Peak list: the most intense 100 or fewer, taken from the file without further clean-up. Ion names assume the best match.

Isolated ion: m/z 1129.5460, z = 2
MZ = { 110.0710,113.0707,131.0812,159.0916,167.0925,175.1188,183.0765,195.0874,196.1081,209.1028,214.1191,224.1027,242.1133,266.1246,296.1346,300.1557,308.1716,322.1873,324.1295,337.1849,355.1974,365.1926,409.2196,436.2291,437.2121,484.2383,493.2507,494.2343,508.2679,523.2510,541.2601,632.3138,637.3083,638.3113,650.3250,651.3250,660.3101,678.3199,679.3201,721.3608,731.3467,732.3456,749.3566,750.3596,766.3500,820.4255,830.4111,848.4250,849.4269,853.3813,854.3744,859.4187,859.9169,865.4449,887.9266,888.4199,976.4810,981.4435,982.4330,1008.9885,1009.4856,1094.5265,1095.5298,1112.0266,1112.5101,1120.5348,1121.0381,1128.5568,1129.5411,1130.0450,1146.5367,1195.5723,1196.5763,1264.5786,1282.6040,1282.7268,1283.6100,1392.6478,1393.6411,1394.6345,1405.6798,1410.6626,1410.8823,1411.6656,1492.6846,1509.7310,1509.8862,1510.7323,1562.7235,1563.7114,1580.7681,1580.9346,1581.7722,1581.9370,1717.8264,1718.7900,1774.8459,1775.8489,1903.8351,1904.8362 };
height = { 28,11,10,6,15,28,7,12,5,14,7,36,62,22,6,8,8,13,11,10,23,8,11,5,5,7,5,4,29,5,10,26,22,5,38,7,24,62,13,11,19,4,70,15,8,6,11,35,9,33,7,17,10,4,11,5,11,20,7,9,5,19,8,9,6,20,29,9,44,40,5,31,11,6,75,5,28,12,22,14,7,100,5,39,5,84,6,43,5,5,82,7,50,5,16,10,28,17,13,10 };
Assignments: 175.1188 = y1 +R, 322.1873 = y2 +F, 508.2679 = y3 +W, 637.3083 = y4 +E, 766.3500 = y5 +E, 853.3813 = y6 +S, 981.4435 = y7 +Q, 1094.5265 = y8 +L, 1195.5723 = y9 +T, 1282.6040 = y10 +S, 1410.6626 = y11 +Q, 1509.7310 = y12 +V, 1580.7681 = y13 +A, 1717.8264 = y14 +H, 859.4187 = y14^2, 1774.8459 = y15 +G, 887.9266 = y15^2, 1008.9885 = y17^2 +LE, 242.1133 = b2 +(ac)-AQ, 355.1974 = b3 +L, 484.2383 = b4 +E, 541.2601 = b5 +G, 678.3199 = b6 +H, 749.3566 = b7 +A, 848.4250 = b8 +V, 976.4810 = b9 +Q, 1392.6478 = y11-H2O, 1393.6411 = y11-NH3, 224.1027 = b2-H2O, 337.1849 = b3-H2O, 523.2510 = b5-H2O, 660.3101 = b6-H2O, 731.3467 = b7-H2O, 830.4111 = b8-H2O, 214.1191 = a2, 650.3250 = a6, 721.3608 = a7, 820.4255 = a8, 1120.5348 = prec-H2O^2, 1121.0381 = prec-NH3^2, 1129.5411 = prec^2, 167.0925 = int. GH-CO, 195.0874 = int. GH, 209.1028 = int. HA, 266.1246 = int. GHA, 300.1557 = int. LEG, 308.1716 = int. HAV, 324.1295 = int. EGH, 365.1926 = int. GHAV, 436.2291 = int. HAVQ, 437.2121 = int. LEGH, 110.0710 = imm(H), 159.0916 = imm(W), 638.3113 = y4 M+1, 651.3250 = a6 M+1, 679.3201 = b6 M+1, 732.3456 = b7-H2O M+1, 750.3596 = b7 M+1, 849.4269 = b8 M+1, 859.9169 = y14^2 M+1, 1009.4856 = y17^2 M+1, 1095.5298 = y8 M+1, 1130.0450 = prec^2 M+1, 1196.5763 = y9 M+1, 1283.6100 = y10 M+1, 1394.6345 = y11-NH3 M+1, 1411.6656 = y11 M+1, 1510.7323 = y12 M+1, 1581.7722 = y13 M+1, 1775.8489 = y15 M+1
Best candidate: (ac)-AQLEGHAVQSTLQSEEWFR, 99%
PTMs: acetylation on the N-terminus; Elemental formula: C99H148N28O33; From protein: Neurofilament heavy polypeptide (NEFH, P12036); Residues: 276-294; Organism: Homo sapiens; Stretches of unproven order: A1-Q2

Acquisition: Sampled organism(s): Homo sapiens. The sample: clinical group: histologically normal; time: adult; material: spinal cord; extract: SDS-PAGE gel protein fractionation; method: gel fractionation, LTQ Orbitrap Elite; fraction: 04. Enzyme: trypsin. Fragmentation | HCD.